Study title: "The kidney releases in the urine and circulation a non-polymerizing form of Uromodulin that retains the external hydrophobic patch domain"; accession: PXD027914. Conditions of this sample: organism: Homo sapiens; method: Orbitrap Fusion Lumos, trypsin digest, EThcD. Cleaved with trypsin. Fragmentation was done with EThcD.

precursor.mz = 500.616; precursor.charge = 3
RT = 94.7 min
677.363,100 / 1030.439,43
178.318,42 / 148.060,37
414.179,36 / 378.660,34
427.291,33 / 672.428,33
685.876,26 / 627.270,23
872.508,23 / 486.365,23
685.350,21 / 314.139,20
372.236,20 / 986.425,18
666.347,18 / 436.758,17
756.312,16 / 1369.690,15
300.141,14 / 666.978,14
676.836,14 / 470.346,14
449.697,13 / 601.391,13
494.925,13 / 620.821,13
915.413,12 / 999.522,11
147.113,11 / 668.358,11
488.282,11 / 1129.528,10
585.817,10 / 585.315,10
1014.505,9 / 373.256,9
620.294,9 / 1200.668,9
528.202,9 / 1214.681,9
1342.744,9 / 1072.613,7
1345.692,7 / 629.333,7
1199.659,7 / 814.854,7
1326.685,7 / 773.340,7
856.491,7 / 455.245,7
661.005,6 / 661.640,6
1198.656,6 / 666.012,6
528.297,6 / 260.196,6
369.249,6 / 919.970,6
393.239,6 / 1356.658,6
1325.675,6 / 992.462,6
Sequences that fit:
  AQALPGSVAFLQAAR, probability 60%
Measured neutral mass: 1498.826 Da
Peaks accounted for:
- c11, 1072.613
- c12-H, 1199.659
- c12, 1200.668
- c14, 1342.744
Further peaks fit a co-eluting peptide: HM(ox)GWVEAADLIIK, charge 3, m/z 500.26; its peaks: y1 147.113, y2 260.196, y4 486.365, b4 528.202, y5 601.391, b5 627.270, y6 672.428, b6 756.312, y8 872.508, y11 1214.681